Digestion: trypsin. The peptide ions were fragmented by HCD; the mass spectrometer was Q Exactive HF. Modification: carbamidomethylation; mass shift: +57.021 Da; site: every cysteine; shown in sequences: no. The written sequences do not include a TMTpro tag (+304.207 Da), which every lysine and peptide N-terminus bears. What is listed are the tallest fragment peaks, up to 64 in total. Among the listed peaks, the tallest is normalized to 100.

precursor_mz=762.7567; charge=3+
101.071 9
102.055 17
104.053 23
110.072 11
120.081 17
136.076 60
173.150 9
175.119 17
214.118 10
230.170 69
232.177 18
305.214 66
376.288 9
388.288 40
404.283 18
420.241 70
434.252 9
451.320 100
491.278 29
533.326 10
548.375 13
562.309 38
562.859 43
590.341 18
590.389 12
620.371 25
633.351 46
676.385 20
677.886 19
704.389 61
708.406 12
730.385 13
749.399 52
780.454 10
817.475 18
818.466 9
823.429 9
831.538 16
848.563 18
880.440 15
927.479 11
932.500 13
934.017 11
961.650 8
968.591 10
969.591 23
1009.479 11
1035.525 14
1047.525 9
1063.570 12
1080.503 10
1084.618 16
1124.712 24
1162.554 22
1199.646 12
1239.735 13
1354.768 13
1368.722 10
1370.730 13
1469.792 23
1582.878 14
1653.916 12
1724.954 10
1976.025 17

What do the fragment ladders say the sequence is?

Precursor m/z 762.7567, charge 3+, neutral mass 2285.248 Da.

y ions read from the C-terminal end; the starting point is water plus a proton (19.018):
y1 451.320: +432.302 = K(+304.21)
y? 848.563: +397.243 = unidentified residues
y? 961.650: +113.087 = L/I
y? 1124.712: +163.062 = Y
y? 1239.735: +115.023 = D
y? 1354.768: +115.033 = D
y? 1469.792: +115.024 = D
y? 1582.878: +113.086 = L/I
y? 1653.916: +71.038 = A
y? 1724.954: +71.038 = A
Gap between the last y ion and the whole peptide (MH+): 561.30 = a gap (could be C(+57.02) + P, or E + Q, after taking off the terminal +304.21, in either order)

b-ion series, N-terminus onward, starting at 1.007 (a proton):
b1 420.241: +419.234 = D with the terminal +304.21
b2 491.278: +71.037 = A
b3 562.309: +71.031 = A
b4 633.351: +71.042 = A
b5 704.389: +71.038 = A
b6 817.475: +113.086 = L/I
b7 932.500: +115.025 = D
b8 1047.525: +115.025 = D
b9 1162.554: +115.029 = D

The steps fix DAAAALDDDYL{397.243}K, where a mass stands for residues that they leave open. Any L could be I.

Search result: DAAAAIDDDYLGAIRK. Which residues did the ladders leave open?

GAIR accounts for the 397.243 gap (calc. 397.244).
Whole peptide: calculated 2285.251 Da, measured 2285.248.

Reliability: 0.99
Fragment assignments: 451.32 y1 +K; 848.56 y5; 961.65 y6 +L; 1124.71 y7 +Y; 562.86 y7^2; 1239.74 y8 +D; 620.37 y8^2; 1354.77 y9 +D; 677.89 y9^2; 1469.79 y10 +D; 1582.88 y11 +I; 1653.92 y12 +A; 1724.95 y13 +A; 934.02 y15^2 +AA; 420.24 b1 +D; 491.28 b2 +A; 562.31 b3 +A; 633.35 b4 +A; 704.39 b5 +A; 817.48 b6 +I; 932.50 b7 +D; 1047.53 b8 +D; 1162.55 b9 +D; 590.39 y2-NH3; 831.54 y5-NH3; 214.12 AAA internal; 136.08 immonium Y; 305.21 whole tag